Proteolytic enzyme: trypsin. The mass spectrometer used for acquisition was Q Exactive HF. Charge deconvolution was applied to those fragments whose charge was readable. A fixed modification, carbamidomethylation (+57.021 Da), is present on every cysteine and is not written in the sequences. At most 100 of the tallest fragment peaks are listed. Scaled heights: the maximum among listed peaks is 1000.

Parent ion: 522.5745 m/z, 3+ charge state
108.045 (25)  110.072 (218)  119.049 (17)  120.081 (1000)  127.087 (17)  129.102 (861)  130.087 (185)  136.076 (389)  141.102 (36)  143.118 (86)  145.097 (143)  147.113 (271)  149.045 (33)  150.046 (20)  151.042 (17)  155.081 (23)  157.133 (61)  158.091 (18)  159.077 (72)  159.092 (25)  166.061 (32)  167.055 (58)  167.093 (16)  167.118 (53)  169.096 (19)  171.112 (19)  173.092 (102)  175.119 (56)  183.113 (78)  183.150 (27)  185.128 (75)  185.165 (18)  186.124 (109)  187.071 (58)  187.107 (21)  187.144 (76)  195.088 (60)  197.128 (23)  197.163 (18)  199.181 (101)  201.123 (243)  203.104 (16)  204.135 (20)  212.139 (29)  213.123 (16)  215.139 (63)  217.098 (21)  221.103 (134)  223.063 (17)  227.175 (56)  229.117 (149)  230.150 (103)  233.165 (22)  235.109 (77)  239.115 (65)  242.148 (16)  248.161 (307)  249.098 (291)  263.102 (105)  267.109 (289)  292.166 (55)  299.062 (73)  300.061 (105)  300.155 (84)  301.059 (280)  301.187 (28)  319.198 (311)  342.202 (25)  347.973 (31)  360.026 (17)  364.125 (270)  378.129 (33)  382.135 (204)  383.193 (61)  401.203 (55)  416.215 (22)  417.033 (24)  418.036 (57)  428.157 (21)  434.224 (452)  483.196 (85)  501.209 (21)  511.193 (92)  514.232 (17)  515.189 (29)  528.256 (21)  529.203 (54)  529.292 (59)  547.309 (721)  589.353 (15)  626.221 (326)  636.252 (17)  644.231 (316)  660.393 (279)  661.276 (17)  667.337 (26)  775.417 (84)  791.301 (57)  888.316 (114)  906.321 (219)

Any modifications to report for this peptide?
No.

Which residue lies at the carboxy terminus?
Lysine (K)

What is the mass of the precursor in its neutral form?
From (m/z − 1.00728) × 3 we get 1564.702 Da.

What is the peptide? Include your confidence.
EHDFDFDILDATK, 99%

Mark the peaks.
110.072 is immonium H | 120.081 is immonium F | 129.102 is y1-H2O | 130.087 is y1-NH3 | 145.097 is internal AT-CO | 147.113 is y1 | 155.081 is internal AT-H2O | 159.077 is internal DA-CO | 173.092 is internal AT | 187.071 is internal DA | 199.181 is internal IL-CO | 201.123 is internal DI-CO | 227.175 is internal IL | 229.117 is internal DI | 230.150 is y2-H2O | 235.109 is internal DF-CO | 239.115 is a2 | 248.161 is y2 | 249.098 is b2-H2O | 263.102 is internal DF | 267.109 is b2 | 300.155 is internal LDA | 301.187 is y3-H2O | 319.198 is y3 | 342.202 is internal DIL | 364.125 is b3-H2O | 378.129 is internal DFD | 382.135 is b3 | 401.203 is internal LDAT | 416.215 is y4-H2O | 434.224 is y4 | 501.209 is b8-H2O++ | 511.193 is b4-H2O | 515.189 is internal HDFD | 529.203 is b4 | 529.292 is y5-H2O | 547.309 is y5 | 626.221 is b5-H2O | 644.231 is b5 | 660.393 is y6 | 775.417 is y7 | 791.301 is b6 | 888.316 is b7-H2O | 906.321 is b7

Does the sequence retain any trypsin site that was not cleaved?
None were missed.

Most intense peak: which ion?
m/z 120.081 represents immonium F, namely the immonium ion of phenylalanine.

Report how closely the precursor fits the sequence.
-1.8 ppm, based on a calculated m/z of 522.5755.

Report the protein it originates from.
Catalase (BJF96_g3242, A0AA44WQD6), residues 324 to 336; it is shared, with other genes numbering 1.